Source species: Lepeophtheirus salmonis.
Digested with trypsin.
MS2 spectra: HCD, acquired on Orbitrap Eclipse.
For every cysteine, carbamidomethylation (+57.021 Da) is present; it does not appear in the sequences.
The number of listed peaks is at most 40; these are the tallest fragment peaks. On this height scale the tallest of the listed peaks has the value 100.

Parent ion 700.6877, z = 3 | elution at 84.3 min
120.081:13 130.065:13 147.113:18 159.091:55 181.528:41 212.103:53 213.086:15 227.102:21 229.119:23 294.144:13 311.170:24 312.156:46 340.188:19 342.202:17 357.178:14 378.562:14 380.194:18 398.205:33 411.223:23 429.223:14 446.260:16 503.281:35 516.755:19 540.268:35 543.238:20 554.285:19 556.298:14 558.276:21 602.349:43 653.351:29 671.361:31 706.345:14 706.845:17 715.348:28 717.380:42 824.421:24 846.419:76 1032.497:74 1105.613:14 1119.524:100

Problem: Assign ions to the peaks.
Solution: 147.113 -> y1+ | 159.091 -> imm(W) | 212.103 -> int(PN) | 213.086 -> b2-H2O+ | 229.119 -> int(VE) | 311.170 -> int(PNV) | 312.156 -> b3-H2O+ | 340.188 -> int(EIP) | 342.202 -> int(VEI) | 357.178 -> int(GGLE) | 398.205 -> int(PNVS) | 411.223 -> b4-H2O+ | 446.260 -> y4+ | 503.281 -> y5+ | 516.755 -> y9++ | 540.268 -> b5-H2O+ | 558.276 -> b5+ | 602.349 -> y6+ | 653.351 -> b6-H2O+ | 671.361 -> b6+ | 706.345 -> y13-H2O++ | 706.845 -> y13-H2O++ isotope | 715.348 -> y13++ | 717.380 -> y7+ | 846.419 -> y8+ | 1032.497 -> y9+ | 1119.524 -> y10+

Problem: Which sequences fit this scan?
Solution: {"ETVVEIPNVSWEDVGGLEK": "very high"}

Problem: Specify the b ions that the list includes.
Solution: b5 and b6.

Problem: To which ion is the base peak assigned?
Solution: m/z 1119.524 is assigned as y10+, that is, the last 10 residues (SWEDVGGLEK), charge 1+.

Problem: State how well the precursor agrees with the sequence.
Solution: The calculated m/z is 700.6880, so the error is -0.5 ppm.